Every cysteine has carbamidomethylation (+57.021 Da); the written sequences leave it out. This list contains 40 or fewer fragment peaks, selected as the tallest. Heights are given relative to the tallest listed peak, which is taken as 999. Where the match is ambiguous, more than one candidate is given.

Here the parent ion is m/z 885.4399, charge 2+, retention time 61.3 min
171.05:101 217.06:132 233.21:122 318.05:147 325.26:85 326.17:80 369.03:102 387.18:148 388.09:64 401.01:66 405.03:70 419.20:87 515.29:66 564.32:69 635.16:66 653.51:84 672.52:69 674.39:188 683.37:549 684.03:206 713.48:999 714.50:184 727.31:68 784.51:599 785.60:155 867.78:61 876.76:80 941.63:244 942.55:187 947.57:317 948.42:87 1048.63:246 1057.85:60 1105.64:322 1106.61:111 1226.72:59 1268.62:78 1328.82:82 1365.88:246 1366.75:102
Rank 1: TDTSPYGTYAPTGLVAR (very strong, 99%)
Modified residues: none
Chemical formula: C78H120N20O27
Mass error: +1.2 ppm
Share of listed intensity explained: 73%
Bond coverage: 10 of 16
Residues the ladder does not order: T1-D2, P11-T12, G13-R17
Ions assigned:
171.05 101 ?
217.06 132 b2+
233.21 122 ?
318.05 147 b3+
325.26 85 ?
326.17 80 ?
369.03 102 ?
387.18 148 b4-H2O+
388.09 64 ?
401.01 66 ?
405.03 70 b4+
419.20 87 ?
515.29 66 y5+
564.32 69 ?
635.16 66 y12++
653.51 84 ?
672.52 69 ?
674.39 188 y13-H2O++
683.37 549 y13++
684.03 206 ?
713.48 999 y7+
714.50 184 y7+ 13C
727.31 68 y14++
784.51 599 y8+
785.60 155 y8+ 13C
867.78 61 ?
876.76 80 precursor-H2O++
941.63 244 ?
942.55 187 ?
947.57 317 y9+
948.42 87 y9+ 13C
1048.63 246 y10+
1057.85 60 ?
1105.64 322 y11+
1106.61 111 y11+ 13C
1226.72 59 ?
1268.62 78 y12+
1328.82 82 ?
1365.88 246 y13+
1366.75 102 y13+ 13C

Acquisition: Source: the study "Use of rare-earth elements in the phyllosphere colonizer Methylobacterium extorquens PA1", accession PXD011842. The sample was prepared from Methylorubrum extorquens PA1. Experimental condition: strain: PA1; material: bacterial cells. Protein digestion was performed with trypsin. The instrument was Orbitrap Fusion, and the fragmentation method was HCD. MS2 resolution: low (0.5 m/z tolerance).